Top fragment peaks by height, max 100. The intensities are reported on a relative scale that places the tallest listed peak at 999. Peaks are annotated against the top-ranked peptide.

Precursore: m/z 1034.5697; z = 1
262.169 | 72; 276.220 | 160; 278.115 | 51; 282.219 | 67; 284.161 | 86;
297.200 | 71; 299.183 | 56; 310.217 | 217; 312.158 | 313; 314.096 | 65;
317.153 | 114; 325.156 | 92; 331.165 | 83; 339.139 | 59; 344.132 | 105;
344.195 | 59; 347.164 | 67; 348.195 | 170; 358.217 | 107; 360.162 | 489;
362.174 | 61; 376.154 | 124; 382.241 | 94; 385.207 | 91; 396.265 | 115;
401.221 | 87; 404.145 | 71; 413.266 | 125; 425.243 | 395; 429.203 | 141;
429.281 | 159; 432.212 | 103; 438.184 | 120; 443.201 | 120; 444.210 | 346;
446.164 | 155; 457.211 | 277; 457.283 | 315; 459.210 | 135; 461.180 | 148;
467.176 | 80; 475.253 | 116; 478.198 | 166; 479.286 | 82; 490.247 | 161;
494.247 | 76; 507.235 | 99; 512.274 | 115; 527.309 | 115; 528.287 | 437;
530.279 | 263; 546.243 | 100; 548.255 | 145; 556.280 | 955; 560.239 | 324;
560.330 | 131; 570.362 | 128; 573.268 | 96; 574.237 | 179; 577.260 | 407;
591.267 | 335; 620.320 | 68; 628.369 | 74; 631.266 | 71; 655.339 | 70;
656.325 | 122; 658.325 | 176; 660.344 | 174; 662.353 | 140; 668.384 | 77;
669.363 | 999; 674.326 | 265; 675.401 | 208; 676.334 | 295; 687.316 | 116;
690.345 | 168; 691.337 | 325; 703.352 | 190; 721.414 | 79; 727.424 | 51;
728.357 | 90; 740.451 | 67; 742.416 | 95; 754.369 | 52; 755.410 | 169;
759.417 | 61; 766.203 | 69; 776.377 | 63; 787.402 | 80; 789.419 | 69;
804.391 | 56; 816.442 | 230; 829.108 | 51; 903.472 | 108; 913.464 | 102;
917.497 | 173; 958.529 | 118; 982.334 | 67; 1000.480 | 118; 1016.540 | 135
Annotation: 479.286 y4 | 675.401 y6 | 360.162 b3 | 457.211 b4 | 556.280 b5 | 669.363 b6 | 816.442 b7 | 917.497 b8 | 348.195 y3-H2O | 560.330 y5-H2O | 903.472 y8-H2O | 528.287 a5 | 1016.540 precursor-H2O | 310.217 int PVI | 312.158 int DPV | 344.132 int MDP | 425.243 int DPVI | 443.201 int MDPV | 457.283 int PVIF
Peptide call: LMDPVIFTV, 0.99
Modified residues: none
Theoretical neutral mass: 1033.5518 Da
Intensity explained: 37%
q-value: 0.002
Observed mass: 1033.562 Da

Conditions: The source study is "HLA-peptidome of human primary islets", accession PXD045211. The sample was obtained from Homo sapiens. Sample conditions: material: pancreatic islets; clinical group: non-diabetic donor; treatment: none (untreated); extract: HLA class I-bound peptides (W6/32 immunoprecipitation). The analysis was done without digesting the sample with a protease. Instrument | timsTOF SCP.